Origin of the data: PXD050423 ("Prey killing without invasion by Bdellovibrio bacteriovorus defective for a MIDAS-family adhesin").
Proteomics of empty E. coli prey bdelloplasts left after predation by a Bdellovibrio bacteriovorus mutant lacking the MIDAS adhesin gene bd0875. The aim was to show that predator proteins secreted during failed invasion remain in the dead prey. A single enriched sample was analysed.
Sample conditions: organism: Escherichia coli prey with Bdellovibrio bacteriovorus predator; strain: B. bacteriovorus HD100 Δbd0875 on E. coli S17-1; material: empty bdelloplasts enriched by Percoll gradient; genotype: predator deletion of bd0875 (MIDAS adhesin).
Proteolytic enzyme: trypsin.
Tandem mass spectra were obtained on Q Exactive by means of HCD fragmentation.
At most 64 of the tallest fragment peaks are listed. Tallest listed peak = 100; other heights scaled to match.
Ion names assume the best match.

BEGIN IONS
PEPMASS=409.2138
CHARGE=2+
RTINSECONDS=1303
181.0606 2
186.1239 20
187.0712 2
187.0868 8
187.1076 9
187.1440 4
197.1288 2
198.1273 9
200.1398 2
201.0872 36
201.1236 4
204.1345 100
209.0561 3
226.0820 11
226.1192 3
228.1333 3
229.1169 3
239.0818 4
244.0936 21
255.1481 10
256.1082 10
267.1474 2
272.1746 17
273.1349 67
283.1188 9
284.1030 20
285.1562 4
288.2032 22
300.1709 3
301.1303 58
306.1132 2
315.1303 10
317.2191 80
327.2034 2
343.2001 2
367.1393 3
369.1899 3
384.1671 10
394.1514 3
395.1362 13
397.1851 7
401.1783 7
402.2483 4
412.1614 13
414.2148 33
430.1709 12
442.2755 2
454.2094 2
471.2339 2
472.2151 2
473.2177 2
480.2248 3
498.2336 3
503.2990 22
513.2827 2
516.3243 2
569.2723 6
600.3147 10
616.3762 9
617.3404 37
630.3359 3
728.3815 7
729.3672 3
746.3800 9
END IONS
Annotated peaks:
204.1345: y2
317.2191: y3
503.2990: y4
617.3404: y5
746.3800: y6
201.0872: b2
315.1303: b3
186.1239: y2-H2O
187.1076: y2-NH3
600.3147: y5-NH3
226.0820: int(EN-H2O)
244.0936: int(EN)
272.1746: int(WL-CO)
273.1349: int(NW-CO)
300.1709: int(WL)
301.1303: int(NW)
412.1614: int(ENW-H2O)
414.2148: int(NWL)
430.1709: int(ENW)
471.2339: int(NWLG)
Peptide candidates:
  AENWLGK (99%)
Modifications: none | Error: +0.1 ppm | Bond coverage: 5 of 6 | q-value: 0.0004 | Measured neutral mass: 816.413 Da | Residues whose order the peaks leave open: G6-K7